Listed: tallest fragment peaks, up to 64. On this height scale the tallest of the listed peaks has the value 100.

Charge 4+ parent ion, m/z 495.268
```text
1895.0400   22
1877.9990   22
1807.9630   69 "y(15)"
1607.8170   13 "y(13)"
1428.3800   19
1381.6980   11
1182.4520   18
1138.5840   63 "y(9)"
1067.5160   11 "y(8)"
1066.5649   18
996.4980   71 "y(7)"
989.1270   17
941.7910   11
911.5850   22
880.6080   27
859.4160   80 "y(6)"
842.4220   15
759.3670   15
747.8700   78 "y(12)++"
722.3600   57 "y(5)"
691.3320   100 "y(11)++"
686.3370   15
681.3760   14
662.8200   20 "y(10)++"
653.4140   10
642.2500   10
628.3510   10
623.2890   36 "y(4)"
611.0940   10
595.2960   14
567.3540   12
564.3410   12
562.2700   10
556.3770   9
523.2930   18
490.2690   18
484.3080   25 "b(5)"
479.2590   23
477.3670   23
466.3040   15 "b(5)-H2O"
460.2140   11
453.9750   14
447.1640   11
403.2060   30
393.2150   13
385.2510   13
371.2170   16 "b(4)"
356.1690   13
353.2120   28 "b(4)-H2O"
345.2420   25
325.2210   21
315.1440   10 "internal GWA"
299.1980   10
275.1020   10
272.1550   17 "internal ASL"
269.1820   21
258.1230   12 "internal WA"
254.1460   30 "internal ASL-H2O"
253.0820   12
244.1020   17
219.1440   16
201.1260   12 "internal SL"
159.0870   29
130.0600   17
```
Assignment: VASLIIGWAAHHVFRWD (confident)
Modified residues: none; Calculated monoisotopic mass: 1977.0373 Da; Share of listed intensity explained: 52%; Backbone bonds with an ion: 11 of 16; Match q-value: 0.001; Protein: Ceramide glucosyltransferase (UGCG, Q16739); Precursor neutral mass: 1977.043 Da

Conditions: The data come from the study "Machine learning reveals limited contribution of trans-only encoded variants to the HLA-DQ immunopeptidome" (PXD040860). This one is from Homo sapiens. Experimental condition: run type: fraction series; strain: IHW09013; material: HLA-homozygous B lymphoblastoid cells; medium: RPMI with 15% fetal bovine serum and sodium pyruvate; extract: HLA-DQ-bound peptides (SPVL3 antibody affinity eluate); fraction: RP-HPLC fraction 28. The peptides were analyzed without enzymatic digestion. Acquisition was done on TripleTOF 5600.